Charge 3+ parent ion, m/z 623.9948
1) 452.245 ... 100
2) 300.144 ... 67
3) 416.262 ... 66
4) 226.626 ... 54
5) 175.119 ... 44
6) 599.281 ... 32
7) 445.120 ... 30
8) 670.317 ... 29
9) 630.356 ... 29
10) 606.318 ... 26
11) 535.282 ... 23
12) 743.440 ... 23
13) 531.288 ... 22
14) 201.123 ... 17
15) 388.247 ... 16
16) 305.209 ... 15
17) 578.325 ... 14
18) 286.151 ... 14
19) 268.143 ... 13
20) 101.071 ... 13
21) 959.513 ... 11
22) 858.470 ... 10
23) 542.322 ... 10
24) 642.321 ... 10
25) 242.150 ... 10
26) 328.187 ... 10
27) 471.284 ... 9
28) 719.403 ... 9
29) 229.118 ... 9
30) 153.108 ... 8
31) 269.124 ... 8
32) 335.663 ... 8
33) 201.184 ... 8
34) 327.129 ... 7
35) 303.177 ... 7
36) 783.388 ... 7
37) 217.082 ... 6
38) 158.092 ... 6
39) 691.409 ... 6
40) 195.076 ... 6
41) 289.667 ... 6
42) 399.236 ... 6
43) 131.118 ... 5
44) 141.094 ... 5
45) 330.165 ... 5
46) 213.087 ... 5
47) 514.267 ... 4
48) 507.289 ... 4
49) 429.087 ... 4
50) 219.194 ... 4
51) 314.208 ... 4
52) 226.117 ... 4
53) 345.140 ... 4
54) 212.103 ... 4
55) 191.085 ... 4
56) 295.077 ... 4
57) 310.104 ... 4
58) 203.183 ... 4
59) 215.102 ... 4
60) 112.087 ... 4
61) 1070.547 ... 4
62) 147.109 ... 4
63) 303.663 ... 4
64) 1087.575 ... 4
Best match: (+304.21)-M(+15.99)M(+15.99)ALQTDIVDLQR (confident, 99%)
Share of listed intensity explained: 64%
Bonds covered: 12 of 12
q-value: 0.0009
Stretches of unproven order: none
Fragment ions:
ion	m/z
imm. Q	101.071
imm. R-17	112.087
y_1-17	158.092
y_1	175.119
internal DI-28	201.123
internal VD	215.102
internal TD	217.082
internal DI	229.118
internal LQ	242.150
y_2-17	286.151
y_2	303.177
tag ion	305.209
internal QTD-18	327.129
internal DIV	328.187
internal TDI	330.165
internal QTD	345.140
y_3-17	399.236
y_3	416.262
b_1	452.245
y_4-17	514.267
y_4	531.288
y_9-18^2	535.282
b_2	599.281
b_3-64	606.318
y_5	630.356
a_3	642.321
b_3	670.317
b_4-64	719.403
y_6	743.440
y_7	858.470
y_8	959.513
y_9-17	1070.547
y_9	1087.575

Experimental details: Source organism: Rattus rattus. The digesting enzyme was trypsin. The spectra come from LTQ Orbitrap Velos, and fragmentation was by HCD.